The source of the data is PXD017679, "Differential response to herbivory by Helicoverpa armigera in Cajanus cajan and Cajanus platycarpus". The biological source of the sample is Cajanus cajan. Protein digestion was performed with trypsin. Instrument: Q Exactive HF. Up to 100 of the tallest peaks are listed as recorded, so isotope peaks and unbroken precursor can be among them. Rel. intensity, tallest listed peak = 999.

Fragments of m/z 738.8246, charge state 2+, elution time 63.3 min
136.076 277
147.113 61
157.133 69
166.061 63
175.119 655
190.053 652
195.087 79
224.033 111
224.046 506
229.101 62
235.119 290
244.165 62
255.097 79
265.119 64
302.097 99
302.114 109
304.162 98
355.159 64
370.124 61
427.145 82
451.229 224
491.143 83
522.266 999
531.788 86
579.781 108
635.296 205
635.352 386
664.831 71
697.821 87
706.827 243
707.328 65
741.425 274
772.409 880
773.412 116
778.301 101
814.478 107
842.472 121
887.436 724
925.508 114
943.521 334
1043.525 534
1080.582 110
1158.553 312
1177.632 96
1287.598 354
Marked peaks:
m/z 175.12: y_1 +R
m/z 304.16: y_2 +E
m/z 451.23: y_3 +F
m/z 522.27: y_4 +A
m/z 635.35: y_5 +L
m/z 772.41: y_6 +H
m/z 887.44: y_7 +D
m/z 1043.53: y_9 +GV
m/z 1158.55: y_10 +D
m/z 579.78: y_10²⁺
m/z 1287.60: y_11 +E
m/z 190.05: b_1 +[Acetyl]-M[Oxidation]
m/z 491.14: b_4 +EDG
m/z 635.30: y_11-H2O²⁺
m/z 255.10: b_2-CH4SO
m/z 370.12: b_3-CH4SO
m/z 427.15: b_4-CH4SO
m/z 778.30: b_7-CH4SO
m/z 706.83: p-CH4SO²⁺
m/z 302.10: EDG internal
m/z 707.33: p-CH4SO²⁺+i
m/z 773.41: y_6+i
Leading candidate: [Acetyl]-M[Oxidation]EDGVDHLAFER, probability 0.99
PTMs: acetylation on the N-terminus and oxidation on M1
Molecular formula: C62H93N17O23S
Calculated mass: 1475.6351 Da
Intensity explained: 69%
Bonds covered: 11 of 11
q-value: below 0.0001
From protein: Acyl-coenzyme A oxidase (KK1_013466, A0A151TJD3)
Location: 1-12
Organism: Cajanus cajan
Stretches of unproven order: none